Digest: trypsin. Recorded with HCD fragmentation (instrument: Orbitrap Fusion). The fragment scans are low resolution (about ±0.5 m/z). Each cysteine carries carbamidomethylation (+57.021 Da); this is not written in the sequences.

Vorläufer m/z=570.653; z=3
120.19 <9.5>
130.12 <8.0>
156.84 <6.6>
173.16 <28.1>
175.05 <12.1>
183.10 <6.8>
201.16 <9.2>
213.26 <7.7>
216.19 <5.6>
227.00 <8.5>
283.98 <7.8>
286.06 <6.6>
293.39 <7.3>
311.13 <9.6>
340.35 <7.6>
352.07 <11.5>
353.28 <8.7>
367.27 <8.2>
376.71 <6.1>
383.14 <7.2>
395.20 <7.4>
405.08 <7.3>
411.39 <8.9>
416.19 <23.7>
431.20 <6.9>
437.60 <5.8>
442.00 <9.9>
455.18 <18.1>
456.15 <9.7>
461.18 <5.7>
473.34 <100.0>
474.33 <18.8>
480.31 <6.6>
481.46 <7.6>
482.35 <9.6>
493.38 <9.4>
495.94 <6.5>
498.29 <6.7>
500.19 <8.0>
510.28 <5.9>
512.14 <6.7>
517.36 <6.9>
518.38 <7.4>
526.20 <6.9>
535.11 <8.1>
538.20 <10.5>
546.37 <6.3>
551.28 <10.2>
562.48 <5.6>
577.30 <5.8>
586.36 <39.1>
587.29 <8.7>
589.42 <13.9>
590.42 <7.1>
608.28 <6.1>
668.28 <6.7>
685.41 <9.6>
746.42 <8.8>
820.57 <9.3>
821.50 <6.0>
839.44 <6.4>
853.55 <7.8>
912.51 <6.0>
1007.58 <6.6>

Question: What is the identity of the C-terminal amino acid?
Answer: Arginine, i.e. R.

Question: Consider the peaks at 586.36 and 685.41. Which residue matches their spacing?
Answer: gap=99.05; residue=valine (V); residue mass=99.07

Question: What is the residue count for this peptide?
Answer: 17 residues long.

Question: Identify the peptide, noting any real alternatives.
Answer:
1) ATVDLPLEDAVLGGALR, very strong, 99%

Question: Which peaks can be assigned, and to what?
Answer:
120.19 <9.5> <?>
130.12 <8.0> <?>
156.84 <6.6> <?>
173.16 <28.1> <b2>
175.05 <12.1> <y1>
183.10 <6.8> <?>
201.16 <9.2> <?>
213.26 <7.7> <?>
216.19 <5.6> <?>
227.00 <8.5> <?>
283.98 <7.8> <?>
286.06 <6.6> <?>
293.39 <7.3> <?>
311.13 <9.6> <?>
340.35 <7.6> <?>
352.07 <11.5> <?>
353.28 <8.7> <?>
367.27 <8.2> <?>
376.71 <6.1> <?>
383.14 <7.2> <?>
395.20 <7.4> <?>
405.08 <7.3> <?>
411.39 <8.9> <b8-H2O(2+)>
416.19 <23.7> <y4>
431.20 <6.9> <?>
437.60 <5.8> <?>
442.00 <9.9> <?>
455.18 <18.1> <y5-H2O>
456.15 <9.7> <?>
461.18 <5.7> <?>
473.34 <100.0> <y5>
474.33 <18.8> <y5+i>
480.31 <6.6> <?>
481.46 <7.6> <?>
482.35 <9.6> <b5-H2O>
493.38 <9.4> <?>
495.94 <6.5> <?>
498.29 <6.7> <?>
500.19 <8.0> <b5>
510.28 <5.9> <?>
512.14 <6.7> <?>
517.36 <6.9> <?>
518.38 <7.4> <?>
526.20 <6.9> <?>
535.11 <8.1> <?>
538.20 <10.5> <?>
546.37 <6.3> <?>
551.28 <10.2> <?>
562.48 <5.6> <?>
577.30 <5.8> <?>
586.36 <39.1> <y6>
587.29 <8.7> <y6+i>
589.42 <13.9> <?>
590.42 <7.1> <?>
608.28 <6.1> <?>
668.28 <6.7> <?>
685.41 <9.6> <y7>
746.42 <8.8> <?>
820.57 <9.3> <?>
821.50 <6.0> <?>
839.44 <6.4> <b8>
853.55 <7.8> <?>
912.51 <6.0> <?>
1007.58 <6.6> <b10-H2O>

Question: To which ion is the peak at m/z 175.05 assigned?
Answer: The signal at m/z 175.05 is annotated y1: the last residue (R), charge 1+.

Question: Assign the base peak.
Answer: The peak at m/z 473.34 is y5: the last 5 residues (GGALR), charge 1+.

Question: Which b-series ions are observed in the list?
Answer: b2, b5 and b8.

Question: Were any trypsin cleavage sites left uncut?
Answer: No site was missed.